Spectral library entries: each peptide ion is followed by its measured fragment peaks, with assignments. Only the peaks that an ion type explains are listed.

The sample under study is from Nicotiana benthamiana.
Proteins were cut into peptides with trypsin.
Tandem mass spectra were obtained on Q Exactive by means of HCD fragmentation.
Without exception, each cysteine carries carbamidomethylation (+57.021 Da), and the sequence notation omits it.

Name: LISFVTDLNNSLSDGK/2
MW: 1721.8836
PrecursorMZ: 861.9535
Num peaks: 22
186.124 11 y2-H2O+
199.180 88 a2+
204.134 16 y2+
227.175 51 b2+
296.197 20 b3-H2O+
314.208 28 b3+
316.166 10 int(SFV-H2O)
319.161 13 y3+
334.177 18 int(SFV)
348.193 10 int(ISF)
406.194 25 y4+
443.264 17 b4-H2O+
447.261 13 int(ISFV)
519.279 11 y5+
720.351 14 y7+
834.398 26 y8+
930.459 10 y9-NH3+
947.478 27 y9+
1062.515 35 y10+
1163.553 100 y11+
1262.621 36 y12+
1409.682 11 y13+
Probability: 0.99

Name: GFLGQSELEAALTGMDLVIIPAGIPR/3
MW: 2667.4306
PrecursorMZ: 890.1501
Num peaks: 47
169.096 3 int(PA)
171.112 3 int(LG)
175.119 9 y1+
177.101 3 a2+
185.128 2 int(AL)
185.165 3 int(LV-CO)
186.087 3 int(GQ)
189.068 3 int(GM)
197.128 3 int(LT-H2O)
201.122 4 int(DL-CO)
205.096 7 b2+
211.143 2 int(IP)
213.158 5 int(LV)
215.138 4 int(LT)
226.117 4 int(PAG)
229.118 4 int(DL)
242.147 2 int(AGI)
255.143 5 y2-NH3+
272.173 10 y2+
299.169 6 int(LGQ)
304.094 7 int(GMD)
305.687 9 y6++
318.179 5 b3+
339.200 4 int(IPAG)
405.143 17 int(TGMD)
442.277 4 y4+
486.230 3 b5-NH3+
503.258 4 b5+
513.310 4 y5+
610.367 100 y6+
723.451 40 y7+
815.397 3 b8-NH3+
832.410 4 b8+
836.535 83 y8+
935.605 34 y9+
1015.485 3 b10-NH3+
1032.500 8 b10+
1048.676 6 y10+
1085.521 5 b11-H2O+
1103.535 17 b11+
1163.707 7 y11+
1198.623 3 b12-H2O+
1216.631 12 b12+
1317.646 4 b13+
1351.753 3 y13+
1352.752 3 y13+ 13C
1620.752 9 b16+
Probability: 0.99

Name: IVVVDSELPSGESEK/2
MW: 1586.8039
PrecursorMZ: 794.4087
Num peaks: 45
171.149 16 int(VV-CO)
185.165 52 a2+
199.144 13 int(VV)
213.159 90 b2+
217.082 2 int(SE)
258.145 3 y2-H2O+
298.213 2 int(VVV)
312.227 42 b3+
314.098 2 int(DSE-H2O)
314.171 9 int(VVD)
330.166 2 int(SEL)
332.109 2 int(DSE)
363.187 7 y3+
371.156 5 int(PSGE)
383.301 4 a4+
401.203 1 int(VVDS)
411.296 4 b4+
413.238 2 int(VVVD)
431.176 4 int(VDSE)
445.191 4 int(DSEL)
458.188 2 int(PSGES)
492.231 2 y4+
526.325 3 b5+
549.250 5 y5+
587.233 4 int(PSGESE)
613.358 2 b6+
636.284 4 y6+
715.318 6 y7-H2O+
724.392 3 b7-H2O+
733.335 100 y7+
742.396 4 b7+
828.410 2 y8-H2O+
846.420 30 y8+
957.455 3 y9-H2O+
975.461 11 y9+
1044.486 2 y10-H2O+
1062.495 33 y10+
1159.508 6 y11-H2O+
1177.520 64 y11+
1258.574 3 y12-H2O+
1259.585 3 y12-H2O+ 13C
1276.589 50 y12+
1357.635 3 y13-H2O+
1375.658 31 y13+
1474.717 2 y14+
Probability: 0.99

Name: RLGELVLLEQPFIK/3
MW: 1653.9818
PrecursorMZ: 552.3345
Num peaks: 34
171.112 7 int(LG)
185.164 18 int(LV-CO)
199.180 20 int(LL-CO)
204.134 5 y3++
213.159 9 int(LV)
215.138 12 int(EL-CO)
217.134 7 int(PF-CO)
227.176 7 int(LL)
233.165 6 int(FI-CO)
240.097 9 int(EQ-H2O)
242.184 3 y2-H2O+
243.134 5 int(EL)
245.128 13 int(PF)
258.106 7 int(EQ)
260.196 15 y2+
261.159 5 int(FI)
358.212 8 int(PFI)
371.194 8 int(LEQ)
407.266 6 y3+
456.255 32 b4+
504.316 55 y4+
541.348 12 a5+
569.339 77 b5+
615.350 15 y5-NH3+
632.376 10 y5+
640.412 35 a6+
668.407 100 b6+
743.410 9 y6-H2O+
753.499 20 a7+
761.418 52 y6+
781.491 57 b7+
874.501 43 y7+
894.582 9 b8+
987.593 19 y8+
Probability: 0.99

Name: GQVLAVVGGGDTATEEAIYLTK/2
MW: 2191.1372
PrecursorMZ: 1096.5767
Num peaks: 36
171.112 5 int(AV)
185.128 5 int(LA)
186.087 29 b2+
213.158 9 int(VL)
228.134 5 int(QV)
248.160 12 y2+
284.196 18 int(VLA)
285.155 58 b3+
361.243 9 y3+
383.265 19 int(VLAV)
398.240 14 b4+
441.283 14 a5+
452.253 11 b5-NH3+
469.276 41 b5+
506.295 4 y4-H2O+
524.308 30 y4+
540.351 11 a6+
551.322 14 b6-NH3+
568.343 43 b6+
637.394 9 y5+
667.418 12 b7+
708.428 9 y6+
724.437 5 b8+
837.476 10 y7+
966.505 5 y8+
1067.553 10 y9+
1239.648 12 y11+
1354.673 9 y12+
1411.687 12 y13+
1468.709 28 y14+
1507.722 5 y15-H2O+
1508.730 6 y15-NH3+
1525.731 100 y15+
1624.804 69 y16+
1723.867 25 y17+
1794.905 14 y18+
Probability: 0.99